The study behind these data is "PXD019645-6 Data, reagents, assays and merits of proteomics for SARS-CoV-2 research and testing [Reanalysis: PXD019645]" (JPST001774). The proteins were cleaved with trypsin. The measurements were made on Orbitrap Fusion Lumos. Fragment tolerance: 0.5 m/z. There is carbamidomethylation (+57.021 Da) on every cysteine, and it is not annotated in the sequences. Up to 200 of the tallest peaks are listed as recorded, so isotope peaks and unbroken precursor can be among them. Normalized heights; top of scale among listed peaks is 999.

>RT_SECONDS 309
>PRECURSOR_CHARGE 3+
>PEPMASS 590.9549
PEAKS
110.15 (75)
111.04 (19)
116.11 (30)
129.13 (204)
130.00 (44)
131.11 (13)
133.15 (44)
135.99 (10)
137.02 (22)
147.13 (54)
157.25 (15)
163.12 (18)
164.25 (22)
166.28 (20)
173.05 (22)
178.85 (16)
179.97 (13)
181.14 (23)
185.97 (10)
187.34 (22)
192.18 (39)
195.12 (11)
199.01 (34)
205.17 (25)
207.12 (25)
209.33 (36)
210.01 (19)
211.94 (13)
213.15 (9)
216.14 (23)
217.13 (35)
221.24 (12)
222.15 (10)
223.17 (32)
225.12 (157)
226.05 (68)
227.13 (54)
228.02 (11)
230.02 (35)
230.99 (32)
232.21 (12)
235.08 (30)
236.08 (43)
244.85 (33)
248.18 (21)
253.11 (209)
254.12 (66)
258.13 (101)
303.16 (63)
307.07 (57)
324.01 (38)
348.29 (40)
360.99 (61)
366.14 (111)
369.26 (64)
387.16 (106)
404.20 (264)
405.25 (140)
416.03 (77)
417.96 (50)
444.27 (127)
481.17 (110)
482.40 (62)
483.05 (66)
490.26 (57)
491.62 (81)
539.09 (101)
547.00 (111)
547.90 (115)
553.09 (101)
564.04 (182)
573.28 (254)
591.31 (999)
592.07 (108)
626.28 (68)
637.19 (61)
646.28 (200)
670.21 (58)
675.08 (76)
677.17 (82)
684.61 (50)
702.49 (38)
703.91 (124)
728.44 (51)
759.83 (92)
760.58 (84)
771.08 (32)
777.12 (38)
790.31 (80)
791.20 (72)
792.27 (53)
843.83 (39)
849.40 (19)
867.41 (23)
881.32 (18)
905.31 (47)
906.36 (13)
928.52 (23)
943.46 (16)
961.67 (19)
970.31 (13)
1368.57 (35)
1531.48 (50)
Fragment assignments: [(404.20, "y3"), (253.11, "b2"), (129.13, "y1-H2O"), (646.28, "y10++"), (564.04, "y4"), (225.12, "a2"), (547.90, "b9++"), (366.14, "b3"), (481.17, "b4"), (387.16, "y3-NH3"), (759.83, "y12++"), (677.17, "y5"), (491.62, "b8++"), (790.31, "y6"), (110.15, "imm(H)"), (369.26, "b6++"), (307.07, "y2"), (147.13, "y1"), (684.61, "b11++"), (905.31, "y7"), (235.08, "b2-H2O"), (849.40, "b7-NH3"), (906.36, "y7 iso1")]
Peptide call: DHLDKKEDLICPCK
Match probability: 99%
Molecular formula: C74H123N21O25S2
Mass error: -0.7 ppm
Bonds covered: 11 of 13